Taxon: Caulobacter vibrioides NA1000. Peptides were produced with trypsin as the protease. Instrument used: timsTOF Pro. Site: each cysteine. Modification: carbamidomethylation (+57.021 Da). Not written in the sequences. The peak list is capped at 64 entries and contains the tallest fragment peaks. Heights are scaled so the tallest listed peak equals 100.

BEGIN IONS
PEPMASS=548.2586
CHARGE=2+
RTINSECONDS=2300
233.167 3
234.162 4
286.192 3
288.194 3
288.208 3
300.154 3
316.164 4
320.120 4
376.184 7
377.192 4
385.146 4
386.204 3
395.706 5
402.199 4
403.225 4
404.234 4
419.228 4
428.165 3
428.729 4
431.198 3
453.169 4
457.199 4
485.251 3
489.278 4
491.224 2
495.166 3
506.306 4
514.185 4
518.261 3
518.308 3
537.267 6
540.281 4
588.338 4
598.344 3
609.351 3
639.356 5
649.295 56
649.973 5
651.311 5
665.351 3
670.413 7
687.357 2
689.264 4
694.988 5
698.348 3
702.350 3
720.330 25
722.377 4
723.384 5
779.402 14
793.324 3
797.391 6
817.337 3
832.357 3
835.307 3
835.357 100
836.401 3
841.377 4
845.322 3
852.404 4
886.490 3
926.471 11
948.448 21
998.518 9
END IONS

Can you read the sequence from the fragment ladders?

Precursor at m/z 548.2586 and 2+, hence neutral mass 1094.503 Da.

Start at 19.018 (water plus a proton) and follow the y series from the C-terminus:
y2 288.208: +269.190 = a gap that fits L/I + R (order open)
y3 403.225: +115.017 = D
y4 518.261: +115.036 = D
y5 649.295: +131.034 = M
y6 720.330: +71.035 = A
y7 835.357: +115.027 = D
y8 948.448: +113.091 = L/I
The gap from the last y ion to the whole peptide (MH+) is 147.06, which corresponds to F

Reading, N- to C-terminus: FLDAMDD[269.190 Da] (unresolved stretches are given as masses). Leu and Ile weigh the same, so both are written L.

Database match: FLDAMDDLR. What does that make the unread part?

- LR: calculated 269.185, observed 269.190
Calculated mass 1094.507 Da; observed 1094.503 Da.

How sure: 0.99
What each peak is: 233.167 is a2, 288.208 is y2, 300.154 is int LDA, 376.184 is b3, 386.204 is y3-17, 403.225 is y3, 518.261 is y4, 649.295 is y5, 720.330 is y6, 817.337 is y7-18, 835.357 is y7, 948.448 is y8